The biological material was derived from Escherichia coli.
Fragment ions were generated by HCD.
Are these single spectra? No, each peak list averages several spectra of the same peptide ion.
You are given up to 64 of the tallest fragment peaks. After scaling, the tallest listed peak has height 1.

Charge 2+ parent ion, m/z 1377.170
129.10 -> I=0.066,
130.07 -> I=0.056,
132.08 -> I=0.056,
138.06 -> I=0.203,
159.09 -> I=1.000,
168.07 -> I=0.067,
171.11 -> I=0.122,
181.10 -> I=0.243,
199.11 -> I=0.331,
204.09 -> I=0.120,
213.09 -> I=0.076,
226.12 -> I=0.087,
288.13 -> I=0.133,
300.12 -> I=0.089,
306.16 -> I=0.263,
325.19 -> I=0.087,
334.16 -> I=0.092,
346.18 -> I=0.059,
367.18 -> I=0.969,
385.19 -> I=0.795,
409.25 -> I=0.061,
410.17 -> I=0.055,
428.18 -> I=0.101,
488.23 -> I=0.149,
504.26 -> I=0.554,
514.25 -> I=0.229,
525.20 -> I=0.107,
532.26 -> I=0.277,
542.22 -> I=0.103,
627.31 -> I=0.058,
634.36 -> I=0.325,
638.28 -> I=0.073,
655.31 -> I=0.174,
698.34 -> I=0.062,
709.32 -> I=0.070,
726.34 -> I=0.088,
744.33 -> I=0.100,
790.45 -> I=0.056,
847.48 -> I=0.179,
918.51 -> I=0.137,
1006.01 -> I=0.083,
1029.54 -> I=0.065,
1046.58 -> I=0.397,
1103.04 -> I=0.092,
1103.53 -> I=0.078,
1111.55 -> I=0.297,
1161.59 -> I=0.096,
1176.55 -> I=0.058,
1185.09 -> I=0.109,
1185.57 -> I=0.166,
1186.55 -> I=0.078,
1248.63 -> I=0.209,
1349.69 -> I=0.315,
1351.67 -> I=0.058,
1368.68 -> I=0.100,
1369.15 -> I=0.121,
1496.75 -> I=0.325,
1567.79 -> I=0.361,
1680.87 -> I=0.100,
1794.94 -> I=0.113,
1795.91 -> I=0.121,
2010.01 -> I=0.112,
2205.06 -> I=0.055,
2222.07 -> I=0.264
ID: PTWFPDSQNLAFTSDQAGRPQVYK (99%)
Formula: C125H181N33O38 | Calculated mass: 2752.3245 Da | Matched intensity: 84% | Cleavages seen: 17 of 23 | Source protein: Tol-Pal system protein TolB (tolB, P0A855) | Stretches of unproven order: P1-T2, P5-D6, S7-Q8, P20-Q21, V22-K24
Peak identities:
129.10 -> I=0.066 (y1-18),
130.07 -> I=0.056 (n/a),
132.08 -> I=0.056 (n/a),
138.06 -> I=0.203 (n/a),
159.09 -> I=1.000 (imm. W),
168.07 -> I=0.067 (n/a),
171.11 -> I=0.122 (a2),
181.10 -> I=0.243 (b2-18),
199.11 -> I=0.331 (b2),
204.09 -> I=0.120 (n/a),
213.09 -> I=0.076 (int. PD),
226.12 -> I=0.087 (int. PQ),
288.13 -> I=0.133 (int. TW),
300.12 -> I=0.089 (int. PDS),
306.16 -> I=0.263 (int. WF-28),
325.19 -> I=0.087 (int. PQV),
334.16 -> I=0.092 (int. WF),
346.18 -> I=0.059 (n/a),
367.18 -> I=0.969 (b3-18),
385.19 -> I=0.795 (b3),
409.25 -> I=0.061 (y3),
410.17 -> I=0.055 (n/a),
428.18 -> I=0.101 (int. PDSQ),
488.23 -> I=0.149 (n/a),
504.26 -> I=0.554 (a4),
514.25 -> I=0.229 (b4-18),
525.20 -> I=0.107 (n/a),
532.26 -> I=0.277 (b4),
542.22 -> I=0.103 (int. PDSQN),
627.31 -> I=0.058 (n/a),
634.36 -> I=0.325 (y5),
638.28 -> I=0.073 (n/a),
655.31 -> I=0.174 (int. PDSQNL),
698.34 -> I=0.062 (n/a),
709.32 -> I=0.070 (n/a),
726.34 -> I=0.088 (b6-18),
744.33 -> I=0.100 (b6),
790.45 -> I=0.056 (y6),
847.48 -> I=0.179 (y7),
918.51 -> I=0.137 (y8),
1006.01 -> I=0.083 (n/a),
1029.54 -> I=0.065 (y9-17),
1046.58 -> I=0.397 (y9),
1103.04 -> I=0.092 (y20-17^2+),
1103.53 -> I=0.078 (y20-17^2+ isotope),
1111.55 -> I=0.297 (y20^2+),
1161.59 -> I=0.096 (y10),
1176.55 -> I=0.058 (n/a),
1185.09 -> I=0.109 (y21^2+),
1185.57 -> I=0.166 (n/a),
1186.55 -> I=0.078 (b10),
1248.63 -> I=0.209 (y11),
1349.69 -> I=0.315 (y12),
1351.67 -> I=0.058 (n/a),
1368.68 -> I=0.100 (n/a),
1369.15 -> I=0.121 (n/a),
1496.75 -> I=0.325 (y13),
1567.79 -> I=0.361 (y14),
1680.87 -> I=0.100 (y15),
1794.94 -> I=0.113 (y16),
1795.91 -> I=0.121 (n/a),
2010.01 -> I=0.112 (y18),
2205.06 -> I=0.055 (y20-17),
2222.07 -> I=0.264 (y20)